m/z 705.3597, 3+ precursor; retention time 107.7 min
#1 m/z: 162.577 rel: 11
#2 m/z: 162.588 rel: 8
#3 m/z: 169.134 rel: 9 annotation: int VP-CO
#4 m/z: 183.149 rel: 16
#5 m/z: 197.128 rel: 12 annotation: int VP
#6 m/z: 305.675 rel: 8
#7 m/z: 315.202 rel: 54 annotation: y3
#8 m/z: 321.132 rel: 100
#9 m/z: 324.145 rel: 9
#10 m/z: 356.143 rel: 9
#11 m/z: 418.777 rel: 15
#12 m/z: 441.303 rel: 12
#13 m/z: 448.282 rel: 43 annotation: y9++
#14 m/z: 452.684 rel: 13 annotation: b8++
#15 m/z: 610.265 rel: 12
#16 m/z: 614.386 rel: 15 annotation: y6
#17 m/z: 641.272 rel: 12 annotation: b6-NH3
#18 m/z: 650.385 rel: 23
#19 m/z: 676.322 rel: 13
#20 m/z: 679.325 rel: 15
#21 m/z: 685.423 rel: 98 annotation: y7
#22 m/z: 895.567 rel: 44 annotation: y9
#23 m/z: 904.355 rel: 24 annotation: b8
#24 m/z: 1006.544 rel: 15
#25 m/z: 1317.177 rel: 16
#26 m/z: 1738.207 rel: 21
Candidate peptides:
* APKS(+79.97)PPMDISDPIAISVPAK	highly likely
Modifications: phosphorylation on S4
Formula: C91H153N22O31PS
Matched intensity: 52%
Backbone bonds with an ion: 5 of 19
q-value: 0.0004

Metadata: In terms of species, the sample is from Carassius carassius. Sample details: material: brain; extract: phosphopeptides (TiO2 enrichment). Digestion: trypsin. The mass spectrometer was Q Exactive.